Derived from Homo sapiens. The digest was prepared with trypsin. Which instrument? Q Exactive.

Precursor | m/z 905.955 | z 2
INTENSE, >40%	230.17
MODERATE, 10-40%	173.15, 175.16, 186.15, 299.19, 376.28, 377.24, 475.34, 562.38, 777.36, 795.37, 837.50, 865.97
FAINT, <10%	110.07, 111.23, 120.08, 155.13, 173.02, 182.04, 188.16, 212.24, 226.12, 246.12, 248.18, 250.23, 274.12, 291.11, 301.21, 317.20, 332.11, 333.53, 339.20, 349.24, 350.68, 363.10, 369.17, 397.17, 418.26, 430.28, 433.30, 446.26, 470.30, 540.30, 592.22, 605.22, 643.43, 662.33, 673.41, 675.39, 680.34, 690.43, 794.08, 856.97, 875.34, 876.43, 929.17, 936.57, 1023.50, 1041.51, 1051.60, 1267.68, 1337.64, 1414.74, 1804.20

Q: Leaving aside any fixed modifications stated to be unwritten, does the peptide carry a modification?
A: Yes. On the peptide: a TMT 6/10/11-plex tag on the N-terminus, phosphorylation on S1 and a TMT 6/10/11-plex tag on K11.

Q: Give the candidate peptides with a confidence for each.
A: (tmt)-S(ph)FSEDVFQSVK(tmt), 99%

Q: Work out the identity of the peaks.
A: 376.28 = y1, 475.34 = y2, 562.38 = y3, 690.43 = y4, 837.50 = y5, 936.57 = y6, 1051.60 = y7, 1267.68 = y9, 1414.74 = y10, 397.17 = b1, 875.34 = b5, 673.41 = y4-NH3, 446.26 = b2-H3PO4, 662.33 = b4-H3PO4, 777.36 = b5-H3PO4, 876.43 = b6-H3PO4, 1023.50 = b7-H3PO4, 369.17 = a1, 856.97 = prec-H3PO4²⁺, 332.11 = internal SED, 120.08 = immonium F, 230.17 = intact tag

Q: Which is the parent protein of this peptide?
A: A-kinase anchor protein 11 (AKAP11, Q9UKA4), residues 18 to 28.